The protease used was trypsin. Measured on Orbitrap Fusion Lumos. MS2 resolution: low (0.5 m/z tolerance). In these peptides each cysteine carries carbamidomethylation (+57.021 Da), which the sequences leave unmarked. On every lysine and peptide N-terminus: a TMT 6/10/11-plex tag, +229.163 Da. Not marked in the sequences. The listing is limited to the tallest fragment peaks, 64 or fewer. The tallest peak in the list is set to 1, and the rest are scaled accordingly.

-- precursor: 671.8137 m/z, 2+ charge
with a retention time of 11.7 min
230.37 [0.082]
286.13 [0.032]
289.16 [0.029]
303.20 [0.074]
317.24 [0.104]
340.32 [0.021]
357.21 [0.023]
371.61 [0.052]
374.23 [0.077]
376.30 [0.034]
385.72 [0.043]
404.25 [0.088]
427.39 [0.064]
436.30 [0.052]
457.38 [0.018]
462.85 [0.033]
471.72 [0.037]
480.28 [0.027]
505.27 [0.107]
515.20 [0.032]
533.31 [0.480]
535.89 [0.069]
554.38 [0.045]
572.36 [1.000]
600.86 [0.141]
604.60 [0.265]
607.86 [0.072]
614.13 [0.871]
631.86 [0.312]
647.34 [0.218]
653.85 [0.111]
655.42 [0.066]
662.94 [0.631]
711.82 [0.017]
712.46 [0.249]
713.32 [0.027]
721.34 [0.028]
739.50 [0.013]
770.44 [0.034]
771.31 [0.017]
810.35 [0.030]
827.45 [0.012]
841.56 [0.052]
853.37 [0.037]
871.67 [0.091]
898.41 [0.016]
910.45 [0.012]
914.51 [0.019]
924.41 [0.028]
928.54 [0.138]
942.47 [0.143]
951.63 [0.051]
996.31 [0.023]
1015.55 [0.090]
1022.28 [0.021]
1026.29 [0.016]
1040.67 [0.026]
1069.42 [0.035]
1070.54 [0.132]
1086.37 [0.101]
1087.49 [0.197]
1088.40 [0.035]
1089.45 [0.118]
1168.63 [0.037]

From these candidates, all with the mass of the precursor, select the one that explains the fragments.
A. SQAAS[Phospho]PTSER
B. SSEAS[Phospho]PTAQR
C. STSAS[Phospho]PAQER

Answer: B
The b and y ions that match come to 5 for A, 13 for B and 5 for C.

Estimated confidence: 99%
Peak labels: 286.13 [y2-NH3]; 289.16 [a1]; 303.20 [y2]; 317.24 [b1]; 357.21 [y3-NH3]; 374.23 [y3]; 376.30 [a2]; 404.25 [b2]; 505.27 [a3]; 515.20 [b3-H2O]; 533.31 [b3]; 554.38 [y5-H2O]; 572.36 [y5]; 662.94 [prec-H2O 2+]; 712.46 [y7-H3PO4]; 713.32 [y7-H3PO4 isotope]; 721.34 [y6-H2O]; 770.44 [b6-H3PO4]; 771.31 [b5]; 810.35 [y7]; 841.56 [y8-H3PO4]; 928.54 [y9-H3PO4]; 942.47 [b8-H3PO4]; 1070.54 [b9-H3PO4]; 1168.63 [b9]